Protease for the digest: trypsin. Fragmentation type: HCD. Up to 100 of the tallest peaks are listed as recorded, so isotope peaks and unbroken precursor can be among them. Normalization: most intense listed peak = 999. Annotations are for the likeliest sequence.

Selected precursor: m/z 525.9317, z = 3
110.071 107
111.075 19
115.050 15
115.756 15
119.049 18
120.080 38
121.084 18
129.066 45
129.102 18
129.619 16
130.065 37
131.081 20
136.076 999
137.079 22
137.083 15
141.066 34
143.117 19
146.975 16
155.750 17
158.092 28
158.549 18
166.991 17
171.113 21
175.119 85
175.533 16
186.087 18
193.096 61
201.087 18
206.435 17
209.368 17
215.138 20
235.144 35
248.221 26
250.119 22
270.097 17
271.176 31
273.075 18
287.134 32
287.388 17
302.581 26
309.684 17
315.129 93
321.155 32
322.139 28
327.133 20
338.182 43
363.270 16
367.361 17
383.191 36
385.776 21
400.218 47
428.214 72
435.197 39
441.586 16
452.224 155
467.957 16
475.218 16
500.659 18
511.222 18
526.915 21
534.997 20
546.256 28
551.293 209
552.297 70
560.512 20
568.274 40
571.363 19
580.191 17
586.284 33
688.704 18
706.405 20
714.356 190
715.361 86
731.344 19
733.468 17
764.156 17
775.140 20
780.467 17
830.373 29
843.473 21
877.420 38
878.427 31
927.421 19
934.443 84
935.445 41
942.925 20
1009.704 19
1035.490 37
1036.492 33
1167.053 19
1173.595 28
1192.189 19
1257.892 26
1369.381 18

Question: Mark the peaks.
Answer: 115.050 [int(GG)]; 129.066 [int(GA)]; 136.076 [imm(Y)]; 137.079 [imm(Y) M+1]; 143.117 [a2]; 158.092 [y1-NH3]; 171.113 [b2]; 175.119 [y1]; 186.087 [int(GGA)]; 201.087 [int(AE)]; 215.138 [int(IT)]; 315.129 [int(GGAE)]; 321.155 [y2-NH3]; 322.139 [int(TGY)]; 327.133 [int(YY)]; 338.182 [y2]; 400.218 [a5]; 428.214 [b5]; 435.197 [y3-NH3]; 452.224 [y3]; 551.293 [y4]; 552.297 [y4 M+1]; 714.356 [y5]; 715.361 [y5 M+1]; 877.420 [y6]; 878.427 [y6 M+1]; 934.443 [y7]; 935.445 [y7 M+1]; 1035.490 [y8]; 1036.492 [y8 M+1]

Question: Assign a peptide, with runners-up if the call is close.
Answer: {"IGGAEITGYYVNYR": "confident, 99%"}

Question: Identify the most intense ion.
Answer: m/z 136.076 is imm(Y): the immonium ion of tyrosine.

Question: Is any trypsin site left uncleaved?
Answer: No site was missed.

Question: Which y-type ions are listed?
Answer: y1, y2, y3, y4, y5, y6, y7 and y8.

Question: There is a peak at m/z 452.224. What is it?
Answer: m/z 452.224 is assigned as y3, that is, the last 3 residues (NYR), charge 1+.